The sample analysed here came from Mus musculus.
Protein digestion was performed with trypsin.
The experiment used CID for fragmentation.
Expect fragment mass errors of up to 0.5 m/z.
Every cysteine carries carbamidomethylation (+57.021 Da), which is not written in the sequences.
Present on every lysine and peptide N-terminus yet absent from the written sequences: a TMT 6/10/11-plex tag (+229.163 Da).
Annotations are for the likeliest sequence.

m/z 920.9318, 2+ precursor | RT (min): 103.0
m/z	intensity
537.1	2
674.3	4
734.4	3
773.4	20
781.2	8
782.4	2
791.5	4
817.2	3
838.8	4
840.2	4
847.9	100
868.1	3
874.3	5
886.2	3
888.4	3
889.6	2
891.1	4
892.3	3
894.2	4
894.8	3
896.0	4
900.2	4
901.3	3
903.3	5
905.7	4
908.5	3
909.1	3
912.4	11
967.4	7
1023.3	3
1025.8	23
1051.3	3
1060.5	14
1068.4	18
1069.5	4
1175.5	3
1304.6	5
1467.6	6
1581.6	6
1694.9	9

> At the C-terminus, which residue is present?
Q, glutamine.

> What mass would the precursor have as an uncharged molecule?
Take the m/z, subtract 1.00728, multiply what remains by 2, and you get 1839.849 Da.

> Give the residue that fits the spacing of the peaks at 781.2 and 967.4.
Spacing 186.2 -> tryptophan (W), residue mass 186.1.

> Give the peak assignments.
y4 537.1, y6 +DE 781.2, y7 +W 967.4, y8 +T 1068.4, b5 674.3, b6 +V 773.4, b7 +T 874.3, b8 +W 1060.5, b9 +D 1175.5, b10 +E 1304.6, b11 +Y 1467.6, b12 +N 1581.6, b13 +I 1694.9, y8-NH3 1051.3, y6 13C 782.4, y8 13C 1069.5

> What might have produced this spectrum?
NSDGAVTWDEYNIQ
Confidence: 99%

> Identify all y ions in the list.
y4, y6, y7 and y8.